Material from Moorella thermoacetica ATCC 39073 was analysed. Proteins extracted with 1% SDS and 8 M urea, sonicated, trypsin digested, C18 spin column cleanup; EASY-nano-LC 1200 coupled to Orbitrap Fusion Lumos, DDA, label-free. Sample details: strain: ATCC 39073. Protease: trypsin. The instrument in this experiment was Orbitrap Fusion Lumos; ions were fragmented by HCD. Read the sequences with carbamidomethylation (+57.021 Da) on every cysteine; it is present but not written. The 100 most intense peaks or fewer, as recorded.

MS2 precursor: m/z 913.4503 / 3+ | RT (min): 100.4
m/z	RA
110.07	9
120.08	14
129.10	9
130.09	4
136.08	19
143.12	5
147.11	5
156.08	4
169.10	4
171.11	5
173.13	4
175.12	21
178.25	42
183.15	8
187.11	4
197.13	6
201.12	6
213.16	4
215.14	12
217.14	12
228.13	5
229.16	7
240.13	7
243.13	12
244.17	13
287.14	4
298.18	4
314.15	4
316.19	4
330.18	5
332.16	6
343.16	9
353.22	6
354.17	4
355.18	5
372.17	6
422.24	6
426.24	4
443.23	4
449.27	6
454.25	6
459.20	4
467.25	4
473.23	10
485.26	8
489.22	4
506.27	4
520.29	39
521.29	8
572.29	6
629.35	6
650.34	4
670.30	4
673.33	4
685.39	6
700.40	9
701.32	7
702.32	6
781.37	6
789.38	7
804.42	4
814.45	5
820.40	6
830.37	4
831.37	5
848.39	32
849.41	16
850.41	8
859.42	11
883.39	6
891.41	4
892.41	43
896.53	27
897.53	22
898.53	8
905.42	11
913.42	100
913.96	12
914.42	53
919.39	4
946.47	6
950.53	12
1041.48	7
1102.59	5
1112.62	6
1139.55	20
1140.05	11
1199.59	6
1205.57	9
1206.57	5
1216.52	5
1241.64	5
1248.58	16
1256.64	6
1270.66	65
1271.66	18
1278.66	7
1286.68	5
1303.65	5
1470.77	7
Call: HGYTEIFPPYMVNSASMLGTGQLPK
Estimated confidence: 90%
Alternatives: none in contention
Molecular formula: C124H188N30O36S2
Calculated monoisotopic mass: 2737.3244 Da
Precursor mass error: +1.7 ppm
Intensity explained: 16%
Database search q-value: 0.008
Peak labels:
ion	m/z
H immonium	110.07
F immonium	120.08
y1-H2O	129.10
y1-NH3	130.09
Y immonium	136.08
y1	147.11
y2	244.17
b4	459.20
b8²⁺	473.23
a6	673.33
y7	700.40
b6	701.32
a7	820.40
b7-H2O	830.37
b7	848.39
y11	1102.59
b10	1205.57
b10 13C	1206.57
y13	1303.65